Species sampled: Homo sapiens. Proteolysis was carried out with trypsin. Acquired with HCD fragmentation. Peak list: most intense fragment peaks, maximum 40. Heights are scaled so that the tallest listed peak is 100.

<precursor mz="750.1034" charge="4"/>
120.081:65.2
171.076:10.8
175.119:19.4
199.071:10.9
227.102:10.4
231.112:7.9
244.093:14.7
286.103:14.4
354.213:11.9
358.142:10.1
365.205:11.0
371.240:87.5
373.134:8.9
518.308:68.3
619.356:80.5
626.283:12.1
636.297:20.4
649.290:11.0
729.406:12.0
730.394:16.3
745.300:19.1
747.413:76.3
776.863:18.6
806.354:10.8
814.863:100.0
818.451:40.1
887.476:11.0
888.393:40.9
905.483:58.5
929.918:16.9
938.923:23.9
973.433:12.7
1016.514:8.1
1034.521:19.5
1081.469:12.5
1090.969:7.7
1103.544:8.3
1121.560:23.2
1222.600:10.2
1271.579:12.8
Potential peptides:
#1 NEEKEDLRGEAPEMFTSESAQTFPVR (prob. 99%)
Chemical formula: C127H197N35O47S | Theoretical neutral mass: 2996.3822 Da | Mass error: +0.8 ppm | Cleavages seen: 15 of 25 | Protein match: Thrombospondin type-1 domain-containing protein 4 (THSD4, Q6ZMP0)
Ion assignments:
  120.081 Imm-F
  175.119 y1
  227.102 int(PE)
  244.093 b2
  354.213 y3-NH3
  358.142 int(PEM)
  365.205 y6-H2O++
  371.240 y3
  373.134 b3
  518.308 y4
  619.356 y5
  626.283 b16+++
  636.297 b11++
  729.406 y6-H2O
  730.394 y6-NH3
  745.300 b6
  747.413 y6
  806.354 b14-NH3++
  814.863 b14++
  818.451 y7
  887.476 y8-H2O
  888.393 b15++
  905.483 y8
  929.918 b16-H2O++
  938.923 b16++
  973.433 b17-H2O++
  1016.514 y9-H2O
  1034.521 y9
  1081.469 b19-H2O++
  1103.544 y10-H2O
  1121.560 y10
  1222.600 y11
  1271.579 b11